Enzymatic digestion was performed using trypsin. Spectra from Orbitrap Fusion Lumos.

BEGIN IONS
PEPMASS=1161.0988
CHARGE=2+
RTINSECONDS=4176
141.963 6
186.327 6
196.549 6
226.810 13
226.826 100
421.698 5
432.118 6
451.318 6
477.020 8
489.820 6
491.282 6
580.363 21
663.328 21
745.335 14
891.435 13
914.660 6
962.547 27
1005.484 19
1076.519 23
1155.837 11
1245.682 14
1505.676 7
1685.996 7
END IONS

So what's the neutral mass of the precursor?
Neutral mass = 2 × (m/z − 1.00728) = 2320.183 Da.

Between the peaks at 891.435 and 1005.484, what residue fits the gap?
The observed gap, 114.049, agrees with the residue mass of asparagine (N), 114.043.

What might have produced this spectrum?
[TMTpro]-GEGDIDNAPWPVADEK[TMTpro]
Match probability: 0.99

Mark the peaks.
451.32 (y1) | 491.28 (b2) | 580.36 (y2) | 663.33 (b4) | 891.44 (b6) | 962.55 (y6) | 1005.48 (b7) | 1076.52 (b8) | 1245.68 (y8)

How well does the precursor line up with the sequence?
The deviation from the calculated m/z of 1161.0989 is -0.1 ppm.

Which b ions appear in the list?
b2, b4, b6, b7 and b8.

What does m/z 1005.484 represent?
The identity of the m/z 1005.484 peak is b7: the first 7 residues (GEGDIDN), charge 1+.